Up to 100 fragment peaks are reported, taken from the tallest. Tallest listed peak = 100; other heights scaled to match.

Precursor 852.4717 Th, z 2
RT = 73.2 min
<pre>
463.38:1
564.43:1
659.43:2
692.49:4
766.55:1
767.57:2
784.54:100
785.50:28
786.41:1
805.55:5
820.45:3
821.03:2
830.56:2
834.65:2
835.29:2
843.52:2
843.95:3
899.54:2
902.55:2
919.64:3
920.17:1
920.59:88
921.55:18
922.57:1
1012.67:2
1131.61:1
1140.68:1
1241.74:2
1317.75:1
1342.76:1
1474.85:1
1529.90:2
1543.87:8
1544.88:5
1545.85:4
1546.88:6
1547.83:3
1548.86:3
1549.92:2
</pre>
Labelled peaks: 784.54 = y6 | 899.54 = y7 | 463.38 = b2 | 564.43 = b3 | 692.49 = b4 | 805.55 = b5 | 920.59 = b6 | 1317.75 = b9 | 1529.90 = b11 | 902.55 = b6-H2O | 785.50 = y6 M+1 | 921.55 = b6 M+1
Putative peptide: (tmtpro)-GTTQIDPNWVIR, 0.99
Chemical formula: C70[13C]7H123N19[15N]2O22 | Calculated mass: 1702.9327 Da | Mass error: -2.3 ppm | Matched intensity: 79% | Bonds covered: 7 of 11 | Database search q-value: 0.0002 | Source protein: Thrombospondin-2 (THBS2, P35442) | Species: Homo sapiens

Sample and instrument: The analysed material came from Homo sapiens. OOPS (AGPC phase partition) interfaces and inputs solubilised in RapiGest, reduced, alkylated, trypsin digested, TMTpro labelled, high-pH reverse-phase fractionated; nano-LC C18 on Orbitrap Eclipse, DDA with TMT MS2/MS3. Sample conditions: material: cultured cells; extract: OOPS interface (RNA-bound proteins); mixed conditions: mesothelioma patient-derived cell lines 7T, 8T, 13T and healthy primary control cells. Protein cleavage by trypsin. The experiment used CID for fragmentation. Fragment masses are of low resolution, good to about 0.5 m/z.